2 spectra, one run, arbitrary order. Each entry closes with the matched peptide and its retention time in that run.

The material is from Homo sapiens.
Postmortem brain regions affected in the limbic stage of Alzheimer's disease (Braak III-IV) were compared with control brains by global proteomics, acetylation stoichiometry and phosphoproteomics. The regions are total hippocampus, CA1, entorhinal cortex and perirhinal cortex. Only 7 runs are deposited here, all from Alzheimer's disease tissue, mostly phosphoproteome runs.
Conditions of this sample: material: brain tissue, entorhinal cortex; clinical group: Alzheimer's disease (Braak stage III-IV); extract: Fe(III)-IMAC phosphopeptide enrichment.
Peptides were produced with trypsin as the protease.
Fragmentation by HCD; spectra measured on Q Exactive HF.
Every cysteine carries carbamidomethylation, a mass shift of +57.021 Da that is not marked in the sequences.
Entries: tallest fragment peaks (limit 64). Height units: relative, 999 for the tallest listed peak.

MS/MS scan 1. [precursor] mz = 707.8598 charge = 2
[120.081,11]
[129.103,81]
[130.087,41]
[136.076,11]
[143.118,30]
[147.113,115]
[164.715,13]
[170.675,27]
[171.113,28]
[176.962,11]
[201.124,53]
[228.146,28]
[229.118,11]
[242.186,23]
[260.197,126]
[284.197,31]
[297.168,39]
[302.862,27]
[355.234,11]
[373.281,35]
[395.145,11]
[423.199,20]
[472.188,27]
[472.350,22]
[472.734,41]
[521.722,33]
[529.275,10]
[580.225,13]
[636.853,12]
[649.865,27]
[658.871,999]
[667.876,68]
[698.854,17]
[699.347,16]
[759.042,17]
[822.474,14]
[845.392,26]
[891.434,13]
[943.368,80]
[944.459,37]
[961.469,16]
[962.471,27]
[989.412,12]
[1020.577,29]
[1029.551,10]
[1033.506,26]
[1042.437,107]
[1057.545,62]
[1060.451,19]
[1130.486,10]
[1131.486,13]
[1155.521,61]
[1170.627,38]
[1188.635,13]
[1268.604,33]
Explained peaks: 147.113 y_1, 260.197 y_2, 373.281 y_3, 472.350 y_4, 1020.577 y_9, 228.146 b_2, 395.145 b_3, 580.225 b_5, 943.368 b_8, 472.188 b_8^2, 1042.437 b_9, 521.722 b_9^2, 1155.521 b_10, 1268.604 b_11, 129.103 y_1-H2O, 130.087 y_1-NH3, 242.186 y_2-H2O, 297.168 b_3-H3PO4, 845.392 b_8-H3PO4, 423.199 b_8-H3PO4^2, 944.459 b_9-H3PO4, 472.734 b_9-H3PO4^2, 1057.545 b_10-H3PO4, 529.275 b_10-H3PO4^2, 1170.627 b_11-H3PO4, 658.871 p-H3PO4^2, 698.854 p-H2O^2, 699.347 p-NH3^2, 201.124 EV-CO internal, 229.118 EV internal, 120.081 F immonium
Peptide: RAS[+79.9663]GQSFEVILK (0.99)
RT: 76.4 min

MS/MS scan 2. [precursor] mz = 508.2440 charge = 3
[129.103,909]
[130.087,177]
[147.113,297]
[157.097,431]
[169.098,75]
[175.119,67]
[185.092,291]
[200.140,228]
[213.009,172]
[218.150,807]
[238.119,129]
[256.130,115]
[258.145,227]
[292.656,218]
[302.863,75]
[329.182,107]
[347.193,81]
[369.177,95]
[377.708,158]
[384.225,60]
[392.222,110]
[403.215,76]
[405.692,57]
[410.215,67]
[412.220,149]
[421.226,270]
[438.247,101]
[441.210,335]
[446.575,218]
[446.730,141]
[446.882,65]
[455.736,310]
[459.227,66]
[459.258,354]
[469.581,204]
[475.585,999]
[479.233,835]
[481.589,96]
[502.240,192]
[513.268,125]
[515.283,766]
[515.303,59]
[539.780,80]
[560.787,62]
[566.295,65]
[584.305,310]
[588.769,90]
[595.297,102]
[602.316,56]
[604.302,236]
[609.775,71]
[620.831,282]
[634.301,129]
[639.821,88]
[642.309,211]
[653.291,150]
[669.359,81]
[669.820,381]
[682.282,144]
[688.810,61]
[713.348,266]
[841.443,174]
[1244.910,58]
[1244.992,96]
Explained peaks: 147.113 y_1, 218.150 y_2, 347.193 y_3, 515.283 y_5, 258.145 y_5^2, 682.282 y_6, 405.692 y_7^2, 441.210 y_8^2, 634.301 y_11^2, 669.820 y_12^2, 446.882 y_12^3, 479.233 y_13^3, 185.092 b_2, 256.130 b_3, 384.225 b_4, 513.268 b_5, 642.309 b_6, 713.348 b_7, 841.443 b_8, 421.226 b_8^2, 588.769 b_11^2, 653.291 b_12^2, 688.810 b_13^2, 129.103 y_1-H2O, 130.087 y_1-NH3, 200.140 y_2-H2O, 329.182 y_3-H2O, 584.305 y_6-H3PO4, 292.656 y_6-H3PO4^2, 392.222 y_8-H3PO4^2, 620.831 y_12-H3PO4^2, 669.359 y_13-H3PO4^2, 238.119 b_3-H2O, 412.220 b_8-H2O^2, 455.736 b_9-H3PO4^2, 539.780 b_11-H3PO4^2, 604.302 b_12-H3PO4^2, 639.821 b_13-H3PO4^2, 157.097 a_2, 475.585 p-H3PO4^3, 502.240 p-H2O^3, 169.098 PA internal, 369.177 PAEA internal
Peptide: SPAKEEAKS[+79.9663]PAEAK (0.99)
RT: 13.9 min